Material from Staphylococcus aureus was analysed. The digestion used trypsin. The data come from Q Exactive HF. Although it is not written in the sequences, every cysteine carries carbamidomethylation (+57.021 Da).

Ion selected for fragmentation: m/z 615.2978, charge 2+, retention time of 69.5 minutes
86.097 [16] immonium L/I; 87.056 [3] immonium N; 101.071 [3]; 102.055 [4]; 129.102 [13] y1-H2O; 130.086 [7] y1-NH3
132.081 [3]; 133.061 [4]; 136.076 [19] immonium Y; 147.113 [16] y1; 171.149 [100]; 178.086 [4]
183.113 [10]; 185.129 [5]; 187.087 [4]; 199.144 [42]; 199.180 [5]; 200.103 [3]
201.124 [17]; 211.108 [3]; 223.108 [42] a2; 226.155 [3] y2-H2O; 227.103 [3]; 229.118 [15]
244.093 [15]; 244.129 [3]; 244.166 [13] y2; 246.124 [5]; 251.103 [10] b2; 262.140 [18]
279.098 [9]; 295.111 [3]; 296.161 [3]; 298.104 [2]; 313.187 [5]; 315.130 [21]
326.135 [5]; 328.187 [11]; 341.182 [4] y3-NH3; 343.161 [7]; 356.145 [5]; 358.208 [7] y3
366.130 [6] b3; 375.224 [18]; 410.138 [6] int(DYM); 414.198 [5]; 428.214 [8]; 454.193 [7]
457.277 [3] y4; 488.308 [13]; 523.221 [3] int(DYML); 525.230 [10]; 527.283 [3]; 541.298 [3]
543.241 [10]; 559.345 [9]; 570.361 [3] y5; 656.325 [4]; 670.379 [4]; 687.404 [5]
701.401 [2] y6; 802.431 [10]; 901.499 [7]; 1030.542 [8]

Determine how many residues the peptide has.
It contains 10 residues.

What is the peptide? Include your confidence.
1) SYDYMLVNPK - 0.99
Probably mixed in: VVEVDQALLDK/2 at m/z 614.84, with 199.144 = b2, 262.140 = y2, 328.187 = b3, 375.224 = y3, 488.308 = y4, 559.345 = y5, 687.404 = y6, 802.431 = y7, 901.499 = y8, 1030.542 = y9